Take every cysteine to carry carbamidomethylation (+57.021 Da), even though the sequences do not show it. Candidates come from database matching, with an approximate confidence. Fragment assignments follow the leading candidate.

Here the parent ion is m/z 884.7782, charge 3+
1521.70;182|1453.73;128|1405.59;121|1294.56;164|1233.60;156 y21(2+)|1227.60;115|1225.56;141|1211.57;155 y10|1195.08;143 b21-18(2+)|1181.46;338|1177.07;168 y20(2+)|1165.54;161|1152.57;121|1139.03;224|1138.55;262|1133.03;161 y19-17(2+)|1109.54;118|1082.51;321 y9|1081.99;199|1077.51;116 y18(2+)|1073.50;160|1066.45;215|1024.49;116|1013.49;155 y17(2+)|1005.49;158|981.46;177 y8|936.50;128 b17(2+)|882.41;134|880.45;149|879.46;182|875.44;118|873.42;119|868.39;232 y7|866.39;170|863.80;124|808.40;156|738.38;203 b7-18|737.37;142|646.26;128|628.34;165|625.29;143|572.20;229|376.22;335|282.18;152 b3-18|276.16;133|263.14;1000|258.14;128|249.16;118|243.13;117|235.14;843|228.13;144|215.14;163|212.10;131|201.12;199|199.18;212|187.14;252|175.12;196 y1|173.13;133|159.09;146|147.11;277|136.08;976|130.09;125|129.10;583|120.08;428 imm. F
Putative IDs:
1. VSLAQQEVTIDEKETISLDCFAR [90%]
Theoretical neutral mass: 2651.3112 Da | Precursor mass error: +0.6 ppm | Matched intensity: 21% | Bond coverage: 10 of 22

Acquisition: Enzyme: trypsin. Fragmented by HCD.